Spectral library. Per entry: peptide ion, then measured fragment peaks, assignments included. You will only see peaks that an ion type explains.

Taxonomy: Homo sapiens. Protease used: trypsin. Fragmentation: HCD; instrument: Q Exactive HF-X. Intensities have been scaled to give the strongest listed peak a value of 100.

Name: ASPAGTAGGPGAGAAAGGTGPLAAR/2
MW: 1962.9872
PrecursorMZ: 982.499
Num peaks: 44
169.096 13 internal PA
175.118 20 y1
226.117 13 internal PAG
238.117 10 b3-H2O
246.156 16 y2
256.127 6 b3
309.155 17 b4-H2O
317.192 12 y3
327.166 22 b4
384.186 5 b5
398.199 12 internal PAGTA
467.223 17 b6-H2O
485.230 12 b6
527.327 7 y5
538.258 21 b7-H2O
556.266 9 b7
584.345 14 y6
595.278 9 b8-H2O
613.284 6 b8
647.845 18 y16++
652.305 17 b9-H2O
670.318 15 b9
676.352 8 y17++
685.394 6 y7
742.408 10 y8
799.439 30 y9
819.416 7 y21++
870.475 24 y10
877.404 9 b12-H2O
894.459 21 y23-H2O++
895.426 10 b12
903.462 100 y23++
941.513 29 y11
973.483 20 precursor-H2O++
973.973 12 precursor-NH3++
1012.547 12 y12
1069.569 56 y13
1140.594 14 y14
1197.621 8 y15
1294.682 63 y16
1351.699 33 y17
1408.723 66 y18
1479.769 25 y19
1580.794 8 y20
Reliability: very strong